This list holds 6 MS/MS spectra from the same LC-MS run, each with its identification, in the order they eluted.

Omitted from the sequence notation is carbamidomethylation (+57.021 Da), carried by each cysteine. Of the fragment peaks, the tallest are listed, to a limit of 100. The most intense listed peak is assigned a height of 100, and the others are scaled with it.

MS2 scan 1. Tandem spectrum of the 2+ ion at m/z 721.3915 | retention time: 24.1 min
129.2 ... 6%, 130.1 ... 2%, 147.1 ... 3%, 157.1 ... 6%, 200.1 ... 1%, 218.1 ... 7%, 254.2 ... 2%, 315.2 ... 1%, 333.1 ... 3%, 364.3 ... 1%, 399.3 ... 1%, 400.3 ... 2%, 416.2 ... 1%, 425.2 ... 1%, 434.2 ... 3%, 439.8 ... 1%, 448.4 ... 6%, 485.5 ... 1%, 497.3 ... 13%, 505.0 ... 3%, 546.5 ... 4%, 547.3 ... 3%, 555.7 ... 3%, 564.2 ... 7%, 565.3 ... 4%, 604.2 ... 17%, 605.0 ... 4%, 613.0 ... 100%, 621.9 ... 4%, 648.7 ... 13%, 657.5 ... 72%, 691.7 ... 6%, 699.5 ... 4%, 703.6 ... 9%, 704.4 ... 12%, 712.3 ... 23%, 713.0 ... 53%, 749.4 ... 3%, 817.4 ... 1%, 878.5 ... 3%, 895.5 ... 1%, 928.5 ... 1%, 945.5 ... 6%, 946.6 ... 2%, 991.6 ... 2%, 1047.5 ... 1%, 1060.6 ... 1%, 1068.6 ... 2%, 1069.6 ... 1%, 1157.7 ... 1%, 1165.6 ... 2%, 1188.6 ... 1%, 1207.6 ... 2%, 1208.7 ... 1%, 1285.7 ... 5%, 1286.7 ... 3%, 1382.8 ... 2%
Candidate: RPQDRIELTDAK (0.99)
Mass error: -0.0 ppm | Intensity explained: 50% | Neutral mass: 1440.768 Da
Matched peaks:
| m/z | ion |
|---|---|
| 147.1 | y1+ |
| 218.1 | y2+ |
| 333.1 | y3+ |
| 434.2 | y4+ |
| 547.3 | y5+ |
| 945.5 | y8+ |
| 1285.7 | y11+ |
| 254.2 | b2+ |
| 497.3 | b4+ |
| 448.4 | b7++ |
| 505.0 | b8++ |
| 613.0 | b10++ |
| 648.7 | b11++ |
| 364.3 | b3-H2O+ |
| 749.4 | b6-NH3+ |
| 878.5 | b7-NH3+ |
| 1207.6 | b10-NH3+ |
| 604.2 | b10-NH3++ or b10-H2O++ |
| 712.3 | prec-H2O++ |
| 946.6 | y8+ iso1 |
| 1208.7 | b10-NH3+ iso1 |
| 1286.7 | y11+ iso1 |

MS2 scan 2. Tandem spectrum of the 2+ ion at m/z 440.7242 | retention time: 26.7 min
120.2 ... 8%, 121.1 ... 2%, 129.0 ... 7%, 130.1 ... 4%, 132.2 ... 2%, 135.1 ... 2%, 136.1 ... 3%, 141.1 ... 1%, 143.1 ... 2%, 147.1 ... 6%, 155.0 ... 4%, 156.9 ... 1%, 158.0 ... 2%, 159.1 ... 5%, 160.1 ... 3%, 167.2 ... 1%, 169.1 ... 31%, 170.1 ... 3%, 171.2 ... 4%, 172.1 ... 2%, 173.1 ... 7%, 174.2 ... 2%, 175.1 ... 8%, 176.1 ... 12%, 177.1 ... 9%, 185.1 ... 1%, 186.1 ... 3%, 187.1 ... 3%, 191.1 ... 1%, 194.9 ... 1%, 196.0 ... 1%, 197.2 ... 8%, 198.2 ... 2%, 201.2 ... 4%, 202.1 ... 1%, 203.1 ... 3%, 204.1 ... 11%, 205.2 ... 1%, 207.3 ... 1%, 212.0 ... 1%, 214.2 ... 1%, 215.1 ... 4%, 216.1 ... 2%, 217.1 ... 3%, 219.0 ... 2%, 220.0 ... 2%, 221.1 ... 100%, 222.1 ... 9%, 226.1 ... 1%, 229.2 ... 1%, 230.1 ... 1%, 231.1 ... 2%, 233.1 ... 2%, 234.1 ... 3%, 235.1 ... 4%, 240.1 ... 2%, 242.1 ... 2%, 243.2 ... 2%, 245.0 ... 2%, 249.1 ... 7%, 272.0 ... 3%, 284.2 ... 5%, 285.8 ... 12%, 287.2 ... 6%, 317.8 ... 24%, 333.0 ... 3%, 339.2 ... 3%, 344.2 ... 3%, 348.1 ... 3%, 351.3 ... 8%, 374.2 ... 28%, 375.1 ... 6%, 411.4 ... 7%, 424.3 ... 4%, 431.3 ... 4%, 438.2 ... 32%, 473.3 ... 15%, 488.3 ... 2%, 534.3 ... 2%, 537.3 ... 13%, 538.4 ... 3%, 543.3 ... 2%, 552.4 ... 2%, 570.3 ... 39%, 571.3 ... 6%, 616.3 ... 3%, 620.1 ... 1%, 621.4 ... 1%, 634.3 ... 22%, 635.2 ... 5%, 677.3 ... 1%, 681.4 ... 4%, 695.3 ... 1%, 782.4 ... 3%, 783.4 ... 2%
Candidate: TAIDEFGK (0.90)
Mass error: +0.1 ppm | Intensity explained: 7% | Neutral mass: 879.434 Da
Matched peaks:
| m/z | ion |
|---|---|
| 147.1 | y1+ |
| 204.1 | y2+ |
| 351.3 | y3+ |
| 173.1 | b2+ |
| 155.0 | b2-H2O+ |
| 120.2 | F immonium |

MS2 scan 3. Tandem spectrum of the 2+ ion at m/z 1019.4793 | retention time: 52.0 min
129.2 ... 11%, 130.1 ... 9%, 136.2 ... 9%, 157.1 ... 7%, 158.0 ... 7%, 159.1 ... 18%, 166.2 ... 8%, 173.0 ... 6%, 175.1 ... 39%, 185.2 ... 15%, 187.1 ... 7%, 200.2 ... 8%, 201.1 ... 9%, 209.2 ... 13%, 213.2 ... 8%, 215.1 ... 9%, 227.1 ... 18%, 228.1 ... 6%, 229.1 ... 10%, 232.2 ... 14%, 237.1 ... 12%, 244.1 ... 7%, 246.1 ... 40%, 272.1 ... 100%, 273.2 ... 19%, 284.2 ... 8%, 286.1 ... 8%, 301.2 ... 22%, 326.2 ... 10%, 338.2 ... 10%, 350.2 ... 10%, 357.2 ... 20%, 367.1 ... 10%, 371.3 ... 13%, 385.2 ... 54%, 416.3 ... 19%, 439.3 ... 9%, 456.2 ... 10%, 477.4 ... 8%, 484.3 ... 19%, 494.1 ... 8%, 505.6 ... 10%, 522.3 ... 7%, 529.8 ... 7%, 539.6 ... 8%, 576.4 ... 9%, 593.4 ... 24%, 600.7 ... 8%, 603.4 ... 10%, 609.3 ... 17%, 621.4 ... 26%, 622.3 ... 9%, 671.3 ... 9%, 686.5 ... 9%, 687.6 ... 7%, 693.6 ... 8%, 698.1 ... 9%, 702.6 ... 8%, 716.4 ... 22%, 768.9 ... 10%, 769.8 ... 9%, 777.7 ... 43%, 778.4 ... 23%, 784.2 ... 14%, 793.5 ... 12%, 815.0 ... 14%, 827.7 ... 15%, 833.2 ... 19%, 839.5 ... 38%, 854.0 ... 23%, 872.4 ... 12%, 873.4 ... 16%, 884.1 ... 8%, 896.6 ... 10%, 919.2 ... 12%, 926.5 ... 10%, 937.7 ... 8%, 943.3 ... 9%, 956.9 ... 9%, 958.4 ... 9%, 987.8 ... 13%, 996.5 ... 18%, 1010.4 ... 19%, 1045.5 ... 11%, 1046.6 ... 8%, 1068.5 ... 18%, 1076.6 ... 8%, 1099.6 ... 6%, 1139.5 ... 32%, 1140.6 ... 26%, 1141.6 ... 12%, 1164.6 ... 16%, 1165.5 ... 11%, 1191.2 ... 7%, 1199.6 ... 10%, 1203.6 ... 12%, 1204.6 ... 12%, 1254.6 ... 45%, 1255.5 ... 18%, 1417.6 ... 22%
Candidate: TGLLVHYDANDTEAYEAR (0.99)
Mass error: +0.0 ppm | Intensity explained: 48% | Neutral mass: 2036.944 Da
Matched peaks:
| m/z | ion |
|---|---|
| 175.1 | y1+ |
| 246.1 | y2+ |
| 609.3 | y5+ |
| 839.5 | y7+ |
| 1068.5 | y9+ |
| 1139.5 | y10+ |
| 1254.6 | y11+ |
| 1417.6 | y12+ |
| 777.7 | y13++ |
| 884.1 | y15++ |
| 159.1 | b2+ |
| 272.1 | b3+ |
| 385.2 | b4+ |
| 484.3 | b5+ |
| 621.4 | b6+ |
| 1199.6 | b11+ |
| 157.1 | y1-H2O+ |
| 158.0 | y1-NH3+ |
| 229.1 | y2-NH3+ |
| 367.1 | b4-H2O+ |
| 603.4 | b6-H2O+ |
| 244.1 | a3+ |
| 456.2 | a5+ |
| 593.4 | a6+ |
| 357.2 | a4+ or y3-H2O+ |
| 1010.4 | prec-H2O++ |
| 136.2 | Y immonium |
| 622.3 | b6+ iso1 |
| 1140.6 | y10+ iso1 |
| 1255.5 | y11+ iso1 |

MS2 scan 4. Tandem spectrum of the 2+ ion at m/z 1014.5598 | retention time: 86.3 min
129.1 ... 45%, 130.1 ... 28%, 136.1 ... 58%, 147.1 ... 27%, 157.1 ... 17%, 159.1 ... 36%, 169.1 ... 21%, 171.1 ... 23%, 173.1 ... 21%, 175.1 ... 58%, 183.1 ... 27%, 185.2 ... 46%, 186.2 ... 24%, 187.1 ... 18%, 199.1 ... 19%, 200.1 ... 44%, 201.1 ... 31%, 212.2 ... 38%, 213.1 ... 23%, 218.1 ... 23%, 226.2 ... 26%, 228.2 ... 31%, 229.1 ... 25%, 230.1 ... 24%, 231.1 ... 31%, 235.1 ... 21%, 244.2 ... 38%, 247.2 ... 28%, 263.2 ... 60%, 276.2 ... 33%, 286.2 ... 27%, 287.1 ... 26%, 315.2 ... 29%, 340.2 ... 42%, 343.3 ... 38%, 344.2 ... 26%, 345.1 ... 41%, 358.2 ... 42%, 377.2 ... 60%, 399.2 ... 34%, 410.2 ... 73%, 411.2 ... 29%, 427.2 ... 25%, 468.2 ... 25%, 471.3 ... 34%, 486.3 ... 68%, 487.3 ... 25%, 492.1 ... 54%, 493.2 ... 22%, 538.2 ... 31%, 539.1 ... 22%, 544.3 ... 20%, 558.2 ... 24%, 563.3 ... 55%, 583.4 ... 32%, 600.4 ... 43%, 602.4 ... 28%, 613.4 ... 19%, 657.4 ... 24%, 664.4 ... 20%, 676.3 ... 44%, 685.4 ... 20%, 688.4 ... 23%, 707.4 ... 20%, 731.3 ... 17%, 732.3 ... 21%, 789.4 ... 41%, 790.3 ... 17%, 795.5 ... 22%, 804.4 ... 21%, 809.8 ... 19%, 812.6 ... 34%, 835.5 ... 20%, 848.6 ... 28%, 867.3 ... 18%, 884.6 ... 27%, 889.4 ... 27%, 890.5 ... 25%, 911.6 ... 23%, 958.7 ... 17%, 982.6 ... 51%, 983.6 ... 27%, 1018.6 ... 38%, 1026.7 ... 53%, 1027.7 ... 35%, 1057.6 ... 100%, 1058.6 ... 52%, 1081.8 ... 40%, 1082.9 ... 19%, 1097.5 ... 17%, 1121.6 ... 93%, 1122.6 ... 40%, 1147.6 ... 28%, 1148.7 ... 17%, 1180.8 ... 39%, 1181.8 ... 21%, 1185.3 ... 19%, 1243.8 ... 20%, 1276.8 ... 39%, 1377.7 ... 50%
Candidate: ASAQFDEVVVAVLVNPNKK (0.99)
Mass error: -0.0 ppm | Intensity explained: 22% | Neutral mass: 2027.105 Da
Matched peaks:
| m/z | ion |
|---|---|
| 147.1 | y1+ |
| 486.3 | y4+ |
| 600.4 | y5+ |
| 812.6 | y7+ |
| 911.6 | y8+ |
| 982.6 | y9+ |
| 1081.8 | y10+ |
| 1180.8 | y11+ |
| 159.1 | b2+ |
| 230.1 | b3+ |
| 358.2 | b4+ |
| 129.1 | y1-H2O+ |
| 468.2 | y4-H2O+ |
| 795.5 | y7-NH3+ |
| 212.2 | b3-H2O+ |
| 340.2 | b4-H2O+ |
| 731.3 | b7-H2O+ |
| 732.3 | b7-NH3+ |
| 983.6 | y9+ iso1 |
| 1082.9 | y10+ iso1 |
| 1181.8 | y11+ iso1 |

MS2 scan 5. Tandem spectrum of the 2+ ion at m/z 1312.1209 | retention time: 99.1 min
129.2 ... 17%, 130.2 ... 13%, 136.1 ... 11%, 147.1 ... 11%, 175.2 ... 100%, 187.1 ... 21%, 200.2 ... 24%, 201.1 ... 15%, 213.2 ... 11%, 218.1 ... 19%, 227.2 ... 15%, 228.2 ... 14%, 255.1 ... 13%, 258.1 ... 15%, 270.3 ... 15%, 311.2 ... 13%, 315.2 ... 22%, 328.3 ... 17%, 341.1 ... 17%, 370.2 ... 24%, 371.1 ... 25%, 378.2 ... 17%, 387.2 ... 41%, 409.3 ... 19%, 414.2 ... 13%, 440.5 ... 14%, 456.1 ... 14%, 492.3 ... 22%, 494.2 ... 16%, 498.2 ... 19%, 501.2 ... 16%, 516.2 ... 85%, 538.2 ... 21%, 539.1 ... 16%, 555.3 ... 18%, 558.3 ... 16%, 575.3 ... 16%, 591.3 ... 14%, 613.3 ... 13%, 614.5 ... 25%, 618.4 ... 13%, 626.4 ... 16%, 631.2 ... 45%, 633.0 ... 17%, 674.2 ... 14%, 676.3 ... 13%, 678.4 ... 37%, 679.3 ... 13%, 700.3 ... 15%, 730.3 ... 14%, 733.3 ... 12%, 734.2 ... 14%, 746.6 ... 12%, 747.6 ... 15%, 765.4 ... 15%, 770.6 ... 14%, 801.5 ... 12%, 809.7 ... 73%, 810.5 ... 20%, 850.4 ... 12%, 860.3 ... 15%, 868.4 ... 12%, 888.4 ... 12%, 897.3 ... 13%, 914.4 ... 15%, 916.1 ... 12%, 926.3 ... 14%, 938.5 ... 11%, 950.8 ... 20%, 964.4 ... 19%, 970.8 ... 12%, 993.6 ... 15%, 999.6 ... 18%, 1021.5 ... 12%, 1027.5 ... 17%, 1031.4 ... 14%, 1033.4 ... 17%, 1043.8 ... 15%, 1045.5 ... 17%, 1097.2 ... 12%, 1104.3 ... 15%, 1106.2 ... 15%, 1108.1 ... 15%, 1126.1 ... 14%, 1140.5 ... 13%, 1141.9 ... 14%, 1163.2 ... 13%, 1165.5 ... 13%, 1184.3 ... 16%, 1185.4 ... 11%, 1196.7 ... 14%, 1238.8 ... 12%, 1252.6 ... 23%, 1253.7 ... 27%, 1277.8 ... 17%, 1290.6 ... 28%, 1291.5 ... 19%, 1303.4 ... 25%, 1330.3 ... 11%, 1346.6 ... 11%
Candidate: [-17.0265]-QLIAEANPADRDITVWTDDEPDR (0.99)
Mass error: +2.8 ppm | Intensity explained: 25% | Neutral mass: 2622.227 Da
Matched peaks:
| m/z | ion |
|---|---|
| 175.2 | y1+ |
| 387.2 | y3+ |
| 516.2 | y4+ |
| 631.2 | y5+ |
| 1033.4 | y8+ |
| 1346.6 | y11+ |
| 809.7 | y13++ |
| 1108.1 | y19++ |
| 409.3 | b4+ |
| 538.2 | b5+ |
| 498.2 | y4-H2O+ |
| 613.3 | y5-H2O+ |
| 591.3 | b6-H2O+ |

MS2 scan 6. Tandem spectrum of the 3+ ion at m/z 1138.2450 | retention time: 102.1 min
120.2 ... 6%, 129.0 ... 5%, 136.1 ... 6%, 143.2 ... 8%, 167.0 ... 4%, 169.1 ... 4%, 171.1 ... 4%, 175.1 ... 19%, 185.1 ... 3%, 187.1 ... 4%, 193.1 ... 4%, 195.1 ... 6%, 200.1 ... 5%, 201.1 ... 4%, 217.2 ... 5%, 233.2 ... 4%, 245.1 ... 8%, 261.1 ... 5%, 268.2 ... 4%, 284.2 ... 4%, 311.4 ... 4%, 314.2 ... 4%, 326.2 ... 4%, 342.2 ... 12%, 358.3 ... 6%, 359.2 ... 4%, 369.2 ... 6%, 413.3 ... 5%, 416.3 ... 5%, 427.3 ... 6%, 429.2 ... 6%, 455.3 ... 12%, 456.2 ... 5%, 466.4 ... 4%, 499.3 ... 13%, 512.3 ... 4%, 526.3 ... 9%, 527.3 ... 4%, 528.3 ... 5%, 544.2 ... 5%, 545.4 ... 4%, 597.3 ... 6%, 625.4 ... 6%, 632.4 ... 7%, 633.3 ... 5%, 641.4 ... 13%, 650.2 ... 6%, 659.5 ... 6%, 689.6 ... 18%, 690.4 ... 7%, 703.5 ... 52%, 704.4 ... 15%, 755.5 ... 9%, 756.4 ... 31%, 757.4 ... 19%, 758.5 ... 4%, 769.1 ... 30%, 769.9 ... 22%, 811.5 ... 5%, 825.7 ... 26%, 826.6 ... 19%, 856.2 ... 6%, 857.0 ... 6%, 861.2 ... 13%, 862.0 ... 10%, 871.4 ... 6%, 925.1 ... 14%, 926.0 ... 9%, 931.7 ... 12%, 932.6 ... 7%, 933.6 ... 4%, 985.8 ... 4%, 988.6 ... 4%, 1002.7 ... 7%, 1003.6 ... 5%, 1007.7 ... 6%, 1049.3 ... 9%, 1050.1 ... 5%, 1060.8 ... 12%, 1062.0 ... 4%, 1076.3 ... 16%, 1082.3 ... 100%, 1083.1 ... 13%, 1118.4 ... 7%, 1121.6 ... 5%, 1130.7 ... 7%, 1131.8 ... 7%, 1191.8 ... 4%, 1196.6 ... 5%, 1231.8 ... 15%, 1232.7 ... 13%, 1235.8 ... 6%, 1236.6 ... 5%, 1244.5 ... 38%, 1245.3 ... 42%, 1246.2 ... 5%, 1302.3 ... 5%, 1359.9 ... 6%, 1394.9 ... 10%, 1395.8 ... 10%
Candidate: GLPPFLADDPGVDSGHMIAQYTQASIVSELKR (0.90)
Mass error: -0.0 ppm | Intensity explained: 19% | Neutral mass: 3411.713 Da
Matched peaks:
| m/z | ion |
|---|---|
| 175.1 | y1+ |
| 416.3 | y3+ |
| 632.4 | y5+ |
| 931.7 | y8+ |
| 1002.7 | y9+ |
| 1130.7 | y10+ |
| 1231.8 | y11+ |
| 1244.5 | y23++ |
| 1049.3 | y29+++ |
| 171.1 | b2+ |
| 268.2 | b3+ |
| 512.3 | b5+ |
| 625.4 | b6+ |
| 811.5 | b8+ |
| 143.2 | a2+ |
| 1394.9 | y12+ or y26++ |
| 120.2 | F immonium |
| 136.1 | Y immonium |
| 932.6 | y8+ iso1 |
| 1003.6 | y9+ iso1 |
| 1232.7 | y11+ iso1 |

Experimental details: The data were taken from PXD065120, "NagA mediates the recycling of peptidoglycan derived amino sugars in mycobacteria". Sample source (organism): Mycolicibacterium smegmatis. Experimental condition: material: whole cells; medium: Middlebrook 7H9; time: mid-exponential phase (OD600 0.8); genotype: nagA deletion mutant. Protease for the digest: trypsin. Which instrument? Orbitrap Fusion. Fragment tolerance: 0.5 m/z.